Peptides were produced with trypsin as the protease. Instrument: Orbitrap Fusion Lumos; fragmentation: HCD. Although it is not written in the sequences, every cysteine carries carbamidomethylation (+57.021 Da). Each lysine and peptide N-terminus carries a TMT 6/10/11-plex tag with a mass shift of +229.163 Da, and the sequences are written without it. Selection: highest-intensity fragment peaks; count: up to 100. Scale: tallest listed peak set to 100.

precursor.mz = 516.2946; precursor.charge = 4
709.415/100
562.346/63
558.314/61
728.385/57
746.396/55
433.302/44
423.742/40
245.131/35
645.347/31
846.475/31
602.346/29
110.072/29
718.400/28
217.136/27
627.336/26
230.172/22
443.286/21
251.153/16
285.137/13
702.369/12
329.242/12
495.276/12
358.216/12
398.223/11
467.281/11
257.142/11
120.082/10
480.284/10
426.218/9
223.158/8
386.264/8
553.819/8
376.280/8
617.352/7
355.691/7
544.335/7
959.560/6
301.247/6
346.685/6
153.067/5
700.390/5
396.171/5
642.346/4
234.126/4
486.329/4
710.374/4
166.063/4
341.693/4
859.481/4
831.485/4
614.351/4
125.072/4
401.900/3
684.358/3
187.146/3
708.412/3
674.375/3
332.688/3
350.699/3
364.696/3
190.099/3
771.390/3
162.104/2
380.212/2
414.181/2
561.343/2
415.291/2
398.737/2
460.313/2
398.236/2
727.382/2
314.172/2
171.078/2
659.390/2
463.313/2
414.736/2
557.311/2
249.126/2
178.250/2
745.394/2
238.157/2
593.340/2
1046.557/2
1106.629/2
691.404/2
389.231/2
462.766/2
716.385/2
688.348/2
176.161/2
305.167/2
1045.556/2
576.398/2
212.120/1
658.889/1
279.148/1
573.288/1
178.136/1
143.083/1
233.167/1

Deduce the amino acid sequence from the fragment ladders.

From precursor m/z 516.2946 and charge 4+, the neutral mass comes to 2061.149 Da.

Here is the y series, read from the C-terminus and starting from water plus a proton (19.018):
y1 376.280: +357.262 = K(+229.16)
y2 433.302: +57.022 = G
y3 562.346: +129.044 = E
y4 709.415: +147.069 = F
y5 846.475: +137.060 = H
y6 959.560: +113.085 = L/I
y7 1106.629: +147.069 = F
Step from the last y ion to MH+: 955.53 = unidentified residues

Stepping through the b ions from the N-terminus, beginning from a proton (1.007):
b1 329.242: +328.235 = V with the terminal +229.16
b2 386.264: +57.022 = G
b3 443.286: +57.022 = G
b4 558.314: +115.028 = D
b5 645.347: +87.033 = S
b6 746.396: +101.049 = T
b7 859.481: +113.085 = L/I

Across the two ladders, b 859.481 to the complement of y 1106.629: 97.05 = P

For the matched peptide, VGGDSTLPFLHFEGK, the calculated mass is 2061.130 Da. The steps do not tell L from I, so the letters chosen there are not shown by the ladders.

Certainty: high, 99%
Ion assignments: 376.280 y1; 433.302 y2; 562.346 y3; 709.415 y4; 846.475 y5; 423.742 y5(2+); 959.560 y6; 480.284 y6(2+); 1106.629 y7; 553.819 y7(2+); 602.346 y8(2+); 401.900 y8(3+); 658.889 y9(2+); 329.242 b1; 386.264 b2; 443.286 b3; 558.314 b4; 645.347 b5; 746.396 b6; 859.481 b7; 544.335 y3-18; 691.404 y4-18; 414.736 y5-18(2+); 593.340 y8-18(2+); 627.336 b5-18; 728.385 b6-18; 301.247 a1; 415.291 a3; 617.352 a5; 718.400 a6; 831.485 a7; 217.136 PF-28 internal; 223.158 LH-28 internal; 245.131 PF internal; 251.153 LH internal; 257.142 HF-28 internal; 285.137 HF internal; 358.216 LPF internal; 396.171 HFE-18 internal; 398.223 FLH internal; 414.181 HFE internal; 495.276 PFLH internal; 642.346 PFLHF internal; 771.390 PFLHFE internal; 110.072 imm H; 120.082 imm F; 230.172 whole tag; 659.390 y9(2+)+i